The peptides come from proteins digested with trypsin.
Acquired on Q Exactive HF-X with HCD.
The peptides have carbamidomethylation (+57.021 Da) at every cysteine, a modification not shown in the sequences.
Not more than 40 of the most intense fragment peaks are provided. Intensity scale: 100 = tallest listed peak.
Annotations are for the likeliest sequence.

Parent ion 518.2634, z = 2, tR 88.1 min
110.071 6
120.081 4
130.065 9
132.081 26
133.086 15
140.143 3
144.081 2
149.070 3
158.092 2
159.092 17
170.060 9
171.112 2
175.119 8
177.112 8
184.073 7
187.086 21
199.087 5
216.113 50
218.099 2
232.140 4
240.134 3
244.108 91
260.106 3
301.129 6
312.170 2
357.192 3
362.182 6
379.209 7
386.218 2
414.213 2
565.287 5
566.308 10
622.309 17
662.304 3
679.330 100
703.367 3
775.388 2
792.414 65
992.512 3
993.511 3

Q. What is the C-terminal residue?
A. It is arginine (R).

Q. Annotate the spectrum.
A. y(1) = 175.119 | y(2) = 232.140 | y(3) = 379.209 | y(4) = 565.287 | y(5) = 622.309 | y(6) = 679.330 | y(7) = 792.414 | b(2) = 244.108 | b(3) = 357.192 | b(4) = 414.213 | y(1)-17 = 158.092 | y(3)-17 = 362.182 | y(6)-17 = 662.304 | y(7)-17 = 775.388 | a(2) = 216.113 | a(4) = 386.218 | int LG = 171.112 | int GGW = 301.129 | imm F = 120.081 | imm W = 159.092

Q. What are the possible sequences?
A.
  GWLGGWFGR (0.99)

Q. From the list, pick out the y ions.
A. y1, y2, y3, y4, y5, y6 and y7.

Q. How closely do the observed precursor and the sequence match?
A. From the calculated m/z, 518.2616, an error of +3.5 ppm follows.

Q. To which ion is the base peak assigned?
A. That peak, m/z 679.330, is y(6): the last 6 residues (GGWFGR), charge 1+.